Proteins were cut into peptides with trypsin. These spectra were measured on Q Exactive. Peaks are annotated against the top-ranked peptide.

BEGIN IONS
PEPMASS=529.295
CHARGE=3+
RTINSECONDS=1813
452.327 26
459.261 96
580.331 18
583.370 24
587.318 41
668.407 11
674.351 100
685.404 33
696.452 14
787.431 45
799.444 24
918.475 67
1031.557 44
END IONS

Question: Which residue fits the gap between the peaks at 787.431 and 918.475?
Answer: That is a gap of 131.044, so it matches methionine (M) (residue mass 131.040).

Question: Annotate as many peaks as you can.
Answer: y5 (459.261); y7 +GA (587.318); y8 +S (674.351); y9 +I (787.431); y10 +M (918.475); y11 +I (1031.557); y12^2 +K (580.331); y14^2 +PL (685.404); b6 (668.407); b7 +M (799.444); int PLKI (452.327); int PLKIM (583.370); int PLKIMI (696.452)

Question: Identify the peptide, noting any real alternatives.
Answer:
1. SEPLKIMISGAPASGK, 99%

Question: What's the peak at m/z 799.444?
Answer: It is b7 at m/z 799.444: the first 7 residues (SEPLKIM), charge 1+.

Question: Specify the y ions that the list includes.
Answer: y5, y7, y8, y9, y10, y11, y12 and y14.

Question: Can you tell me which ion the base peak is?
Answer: The peak at m/z 674.351 is y8: the last 8 residues (SGAPASGK), charge 1+.